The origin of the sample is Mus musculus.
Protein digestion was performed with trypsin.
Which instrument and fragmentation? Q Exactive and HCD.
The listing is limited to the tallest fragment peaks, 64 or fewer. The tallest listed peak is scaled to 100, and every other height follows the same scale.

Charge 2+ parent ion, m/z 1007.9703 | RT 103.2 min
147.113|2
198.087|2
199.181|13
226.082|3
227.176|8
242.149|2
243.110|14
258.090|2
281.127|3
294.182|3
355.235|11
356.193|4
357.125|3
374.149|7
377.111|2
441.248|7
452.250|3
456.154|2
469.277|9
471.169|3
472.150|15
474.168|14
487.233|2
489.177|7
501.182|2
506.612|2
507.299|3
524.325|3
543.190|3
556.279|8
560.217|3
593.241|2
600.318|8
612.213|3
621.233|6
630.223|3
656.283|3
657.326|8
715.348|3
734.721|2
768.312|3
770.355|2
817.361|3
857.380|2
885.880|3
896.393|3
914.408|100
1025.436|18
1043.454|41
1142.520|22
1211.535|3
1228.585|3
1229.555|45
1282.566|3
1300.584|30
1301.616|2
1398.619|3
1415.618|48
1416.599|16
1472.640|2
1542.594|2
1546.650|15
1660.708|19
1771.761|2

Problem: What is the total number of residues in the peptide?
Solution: 17 residues.

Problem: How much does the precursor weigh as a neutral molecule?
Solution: M = (m/z − 1.00728) × 2 = 2013.926 Da.

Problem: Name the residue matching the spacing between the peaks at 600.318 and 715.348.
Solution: Measured gap 115.030 versus residue mass 115.027: a match to aspartate (D).

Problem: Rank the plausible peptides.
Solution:
1. LIQNMDASVEPC[Carbamidomethyl]TDFFK, secure, 99%

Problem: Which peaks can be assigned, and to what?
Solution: 147.113 -> y_1, 199.181 -> a_2, 227.176 -> b_2, 242.149 -> int IQ, 243.110 -> int QN, 258.090 -> int PC[Carbamidomethyl], 294.182 -> y_2, 355.235 -> b_3, 356.193 -> int IQN, 374.149 -> int QNM, 377.111 -> int C[Carbamidomethyl]TD, 441.248 -> y_3, 452.250 -> b_4-NH3, 469.277 -> b_4, 474.168 -> int PC[Carbamidomethyl]TD, 487.233 -> int IQNM, 489.177 -> int QNMD, 556.279 -> y_4, 600.318 -> b_5, 621.233 -> int PC[Carbamidomethyl]TDF, 657.326 -> y_5, 715.348 -> b_6, 817.361 -> y_6, 885.880 -> y_15-H2O²⁺, 896.393 -> y_7-H2O, 914.408 -> y_7, 1025.436 -> y_8-H2O, 1043.454 -> y_8, 1142.520 -> y_9, 1211.535 -> y_10-H2O, 1229.555 -> y_10, 1282.566 -> y_11-H2O, 1300.584 -> y_11, 1415.618 -> y_12, 1546.650 -> y_13, 1660.708 -> y_14

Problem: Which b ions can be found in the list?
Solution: b2, b3, b4, b5 and b6.

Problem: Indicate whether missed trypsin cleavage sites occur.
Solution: Zero missed sites.

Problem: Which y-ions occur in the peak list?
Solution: y1, y2, y3, y4, y5, y6, y7, y8, y9, y10, y11, y12, y13 and y14.

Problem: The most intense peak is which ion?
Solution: m/z 914.408: y_7, the last 7 residues (PCTDFFK), charge 1+.